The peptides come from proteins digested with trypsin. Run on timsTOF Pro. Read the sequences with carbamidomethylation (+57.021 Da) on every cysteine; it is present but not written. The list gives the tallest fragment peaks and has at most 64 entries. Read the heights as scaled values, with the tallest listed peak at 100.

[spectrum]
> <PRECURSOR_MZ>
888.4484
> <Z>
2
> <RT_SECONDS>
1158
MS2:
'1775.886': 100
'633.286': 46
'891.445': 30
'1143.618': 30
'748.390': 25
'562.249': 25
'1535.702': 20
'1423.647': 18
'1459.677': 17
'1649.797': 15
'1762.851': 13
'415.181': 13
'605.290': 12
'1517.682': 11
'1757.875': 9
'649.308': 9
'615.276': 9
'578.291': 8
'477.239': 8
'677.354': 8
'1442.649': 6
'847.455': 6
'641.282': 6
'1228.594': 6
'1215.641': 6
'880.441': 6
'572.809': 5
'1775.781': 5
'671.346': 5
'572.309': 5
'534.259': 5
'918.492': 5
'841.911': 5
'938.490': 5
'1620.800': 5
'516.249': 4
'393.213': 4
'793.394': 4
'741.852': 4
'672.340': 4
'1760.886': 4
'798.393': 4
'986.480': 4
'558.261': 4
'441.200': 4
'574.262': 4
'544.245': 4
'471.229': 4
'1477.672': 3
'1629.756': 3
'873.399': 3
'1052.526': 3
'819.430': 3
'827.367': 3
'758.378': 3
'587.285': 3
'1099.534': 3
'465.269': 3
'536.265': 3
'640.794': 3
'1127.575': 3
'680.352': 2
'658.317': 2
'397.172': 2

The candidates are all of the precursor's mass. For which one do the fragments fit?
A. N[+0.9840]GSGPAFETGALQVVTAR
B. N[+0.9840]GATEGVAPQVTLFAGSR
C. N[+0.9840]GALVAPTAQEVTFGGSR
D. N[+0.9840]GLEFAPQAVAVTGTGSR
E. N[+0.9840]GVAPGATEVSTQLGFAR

D fits best. Ion types: b and y; matched: 1 for A, 0 for B, 0 for C, 12 for D and 0 for E.

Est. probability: 95%
Annotation: 397.17 = b(4)-H2O, 415.18 = b(4), 477.24 = y(5), 544.25 = b(5)-H2O, 562.25 = b(5), 572.31 = y(12)(2+), 572.81 = y(12)(2+) iso1, 578.29 = y(6), 605.29 = a(6), 615.28 = b(6)-H2O, 633.29 = b(6), 677.35 = y(7), 748.39 = y(8), 847.46 = y(9), 918.49 = y(10), 1099.53 = b(11), 1143.62 = y(12), 1775.89 = precursor